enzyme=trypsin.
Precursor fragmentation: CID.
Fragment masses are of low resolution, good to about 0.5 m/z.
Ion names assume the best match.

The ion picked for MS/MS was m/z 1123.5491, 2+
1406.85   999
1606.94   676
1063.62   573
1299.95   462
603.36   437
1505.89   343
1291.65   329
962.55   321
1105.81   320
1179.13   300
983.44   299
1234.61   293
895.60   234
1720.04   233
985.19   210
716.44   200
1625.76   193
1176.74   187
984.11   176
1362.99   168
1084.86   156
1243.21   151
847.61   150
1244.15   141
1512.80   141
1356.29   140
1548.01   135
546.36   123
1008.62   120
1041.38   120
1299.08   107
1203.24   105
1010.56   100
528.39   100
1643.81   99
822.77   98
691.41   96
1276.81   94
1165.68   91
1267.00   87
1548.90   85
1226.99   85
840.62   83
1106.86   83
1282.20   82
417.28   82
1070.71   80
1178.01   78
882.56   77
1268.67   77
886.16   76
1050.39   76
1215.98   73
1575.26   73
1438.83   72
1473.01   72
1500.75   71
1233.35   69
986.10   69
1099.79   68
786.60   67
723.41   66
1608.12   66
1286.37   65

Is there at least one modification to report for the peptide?
Negative.

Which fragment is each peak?
417.28 y3 +LER; 546.36 y4 +E; 603.36 y5 +G; 716.44 y6 +I; 847.61 y7 +M; 962.55 y8 +D; 1063.62 y9 +T; 1176.74 y10 +I; 1291.65 y11 +D; 1406.85 y12 +D; 1505.89 y13 +V; 1606.94 y14 +T; 1720.04 y15 +L; 840.62 b7; 1070.71 b9 +DD; 1643.81 b14; 528.39 y4-18; 723.41 b6-18; 1165.68 b10-18; 1512.80 b13-18; 1608.12 y14 M+1

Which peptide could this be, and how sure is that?
YLSYLTVDDITDMIGELER (confident, 99%)

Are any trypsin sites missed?
None were missed.

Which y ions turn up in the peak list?
y3, y4, y5, y6, y7, y8, y9, y10, y11, y12, y13, y14 and y15.

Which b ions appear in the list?
b7, b9 and b14.